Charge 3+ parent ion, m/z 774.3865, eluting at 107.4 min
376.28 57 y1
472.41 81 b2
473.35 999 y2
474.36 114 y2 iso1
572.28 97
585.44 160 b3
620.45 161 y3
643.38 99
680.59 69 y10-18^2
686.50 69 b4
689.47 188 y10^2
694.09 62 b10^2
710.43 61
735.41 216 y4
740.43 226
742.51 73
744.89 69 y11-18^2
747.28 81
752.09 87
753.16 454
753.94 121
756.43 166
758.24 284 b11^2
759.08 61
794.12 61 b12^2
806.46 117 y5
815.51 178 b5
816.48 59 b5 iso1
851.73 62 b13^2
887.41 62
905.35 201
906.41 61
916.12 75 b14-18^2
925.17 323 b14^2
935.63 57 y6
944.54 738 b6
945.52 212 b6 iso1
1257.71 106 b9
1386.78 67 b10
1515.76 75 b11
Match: [+229.1629]-EIITEEPSEEEADM[+15.9949]PK[+229.1629]
Confidence: near certain
Lower-ranked matches: none found
Chemical formula: C93[13C]8H163N19[15N]2O38S
Calculated monoisotopic mass: 2320.1398 Da
Precursor error: -0.9 ppm
Matched intensity: 72%
Bonds covered: 12 of 15
Protein match: Nucleolar RNA helicase 2 (Ddx21, Q9JIK5)
Protein positions: 111-126
Taxon: Mus musculus
Order taken from the database: E1-I2, P7-E9

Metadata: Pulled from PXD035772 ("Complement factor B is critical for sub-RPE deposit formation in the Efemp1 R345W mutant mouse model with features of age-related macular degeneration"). Derived from Mus musculus. Whole eyes minus lens; reduction, alkylation, ethanol-chloroform precipitation, trypsin digestion, TMT11 labelling, pooled, high-pH reversed-phase fractionation into 12 fractions, SPS-MS3 on Orbitrap Fusion Lumos. Peptides were produced with trypsin as the protease. Instrument: Orbitrap Fusion Lumos, CID. Low-resolution MS/MS; allow 0.5 m/z on fragment masses.